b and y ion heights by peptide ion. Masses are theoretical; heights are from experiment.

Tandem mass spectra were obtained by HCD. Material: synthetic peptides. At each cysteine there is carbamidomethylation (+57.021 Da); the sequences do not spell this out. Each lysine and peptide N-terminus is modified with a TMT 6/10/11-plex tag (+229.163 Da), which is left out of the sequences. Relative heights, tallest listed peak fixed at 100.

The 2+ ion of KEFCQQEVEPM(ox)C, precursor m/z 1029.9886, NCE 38
179.05;22.0 = y1
326.08;58.0 = y2
423.14;100.0 = y3
587.43;21.0 = b1
640.35;50.0 = b6^2
704.87;90.0 = b7^2
716.47;19.0 = b2
754.40;19.0 = b8^2
818.92;14.0 = b9^2
863.54;9.0 = b3
867.45;2.0 = b10^2
1023.57;7.0 = b4
1151.63;11.0 = b5
1279.69;12.0 = b6
1408.73;21.0 = b7
1507.80;6.0 = b8
1636.84;6.0 = b9

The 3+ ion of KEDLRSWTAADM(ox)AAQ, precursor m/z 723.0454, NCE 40
147.08;86.0 = y1
218.11;29.8 = y2
294.22;1.8 = b1^2
358.74;3.5 = b2^2
416.25;36.8 = b3^2
472.79;1.8 = b4^2
550.85;7.0 = b5^2
587.43;5.3 = b1
594.36;3.5 = b6^2
687.40;5.3 = b7^2
737.92;7.0 = b8^2
773.44;14.0 = b9^2
808.96;10.5 = b10^2
831.50;38.6 = b3
866.48;100.0 = b11^2
939.99;3.5 = b12^2

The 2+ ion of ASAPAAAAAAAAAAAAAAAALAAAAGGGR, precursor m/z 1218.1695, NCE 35
175.12;9.0 = y1
301.21;21.0 = b1
388.24;42.0 = b2
417.22;9.0 = y5
459.28;100.0 = b3
488.26;9.0 = y6
556.33;9.0 = b4
559.29;9.0 = y7
627.37;32.0 = b5
630.33;8.0 = y8
698.40;54.0 = b6
743.42;6.0 = y9
769.44;48.0 = b7
814.45;9.0 = y10
840.48;45.0 = b8
885.49;11.0 = y11
911.51;42.0 = b9
956.53;13.0 = y12
982.55;31.0 = b10
1027.56;18.0 = y13
1053.59;29.0 = b11
1098.60;24.0 = y14
1124.63;20.0 = b12
1169.64;31.0 = y15
1195.66;29.0 = b13
1240.68;33.0 = y16
1266.70;14.0 = b14
1311.71;38.0 = y17
1337.74;11.0 = b15
1382.75;50.0 = y18
1408.77;11.0 = b16
1453.79;54.0 = y19
1479.81;8.0 = b17
1524.82;40.0 = y20
1595.86;38.0 = y21
1621.89;8.0 = b19
1666.90;38.0 = y22
1737.94;42.0 = y23
1808.97;17.0 = y24
1977.06;83.0 = y26

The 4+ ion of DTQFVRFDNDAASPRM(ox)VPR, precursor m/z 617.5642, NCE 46
175.12;60.0 = y1
272.17;67.0 = y2
345.20;43.0 = b1
371.24;16.0 = y3
386.22;4.0 = y6^2
446.24;31.0 = b2
488.77;12.0 = b6^2
518.28;5.0 = y4
562.31;3.0 = b7^2
574.30;77.0 = b3
619.82;62.0 = b8^2
650.66;7.0 = b15^3
676.84;25.0 = b9^2
721.37;38.0 = b4
734.36;100.0 = b10^2
769.88;16.0 = b11^2
805.39;10.0 = b12^2
820.44;13.0 = b5
848.91;6.0 = b13^2

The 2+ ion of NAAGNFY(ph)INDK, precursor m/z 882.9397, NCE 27
344.21;29.0 = b1
376.28;100.0 = y1
415.25;36.0 = b2
486.29;35.0 = b3
491.30;12.0 = y2
543.31;12.0 = b4
605.35;12.0 = y3
657.35;16.0 = b5
718.43;10.0 = y4
961.46;7.0 = y5
1047.45;7.0 = b7
1108.53;5.0 = y6
1160.53;4.0 = b8
1274.58;5.0 = b9
1279.59;15.0 = y8
1350.63;9.0 = y9
1389.60;31.0 = b10
1421.67;10.0 = y10